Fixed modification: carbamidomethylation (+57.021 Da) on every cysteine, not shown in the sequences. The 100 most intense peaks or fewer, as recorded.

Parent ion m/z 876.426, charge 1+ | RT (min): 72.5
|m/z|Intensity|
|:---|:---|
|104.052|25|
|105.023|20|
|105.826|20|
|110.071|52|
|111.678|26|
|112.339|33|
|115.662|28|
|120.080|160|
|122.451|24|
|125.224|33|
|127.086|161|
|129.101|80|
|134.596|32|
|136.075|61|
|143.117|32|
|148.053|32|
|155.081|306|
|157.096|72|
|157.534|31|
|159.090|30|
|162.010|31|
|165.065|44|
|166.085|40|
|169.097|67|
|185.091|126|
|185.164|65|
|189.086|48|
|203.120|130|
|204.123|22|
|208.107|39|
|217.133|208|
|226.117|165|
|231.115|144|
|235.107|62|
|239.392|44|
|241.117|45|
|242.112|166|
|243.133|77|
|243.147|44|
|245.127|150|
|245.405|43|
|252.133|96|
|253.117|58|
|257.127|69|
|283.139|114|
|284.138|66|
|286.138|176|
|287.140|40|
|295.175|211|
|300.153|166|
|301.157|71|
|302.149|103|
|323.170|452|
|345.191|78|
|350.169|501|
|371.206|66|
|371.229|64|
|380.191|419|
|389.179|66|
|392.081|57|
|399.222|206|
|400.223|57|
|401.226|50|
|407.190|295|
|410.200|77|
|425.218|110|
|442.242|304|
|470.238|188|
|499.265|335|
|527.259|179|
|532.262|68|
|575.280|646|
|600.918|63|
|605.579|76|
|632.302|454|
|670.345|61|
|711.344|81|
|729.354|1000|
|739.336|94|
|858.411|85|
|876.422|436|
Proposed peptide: FPGPAGPSF
Est. probability: 99%
Other candidates: none in contention
Mods: none; Explained intensity: 70%; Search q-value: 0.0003; Source protein: Deoxyribonuclease-2-alpha (DNASE2, O00115); Location: 281-289; Measured neutral mass: 875.419 Da; Order not fixed by the main ion series: P4-A5
Assignments:
| m/z | ion |
|---|---|
| 729.354 | y8 |
| 575.280 | y6 |
| 350.169 | y3 |
| 632.302 | y7 |
| 323.170 | int. PGPA |
| 876.422 | precursor |
| 380.191 | int. PGPAG |
| 499.265 | a6 |
| 155.081 | int. PG |
| 442.242 | a5 |
| 407.190 | y4 |
| 217.133 | a2 |
| 470.238 | b5 |
| 527.259 | b6 |
| 242.112 | int. GPS |
| 226.117 | int. GPA |
| 127.086 | int. PG-CO |
| 120.080 | imm(F) |
| 245.127 | b2 |
| 185.091 | int. PS |
| 283.139 | int. GPAG |
| 302.149 | b3 |
| 252.133 | int. PGP |
| 858.411 | precursor-H2O |
| 711.344 | b8 |
| 410.200 | int. PAGPS |
| 157.096 | int. PS-CO |
| 169.097 | int. PA |
| 389.179 | y4-H2O |
| 235.107 | y2-H2O |
| 253.117 | y2 |
| 166.085 | y1 |

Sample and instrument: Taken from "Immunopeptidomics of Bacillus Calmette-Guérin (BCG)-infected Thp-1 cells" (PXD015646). The sample: organism: Homo sapiens infected with Mycobacterium bovis BCG; strain: THP-1; material: macrophage-like cells (PMA-differentiated); treatment: infection with BCG-GFP; extract: HLA class I-bound peptides (W6/32 immunoprecipitation); fraction: pooled odd HPLC fractions. Data were acquired on peptides that had not been treated with a protease. Recorded on Orbitrap Fusion Lumos.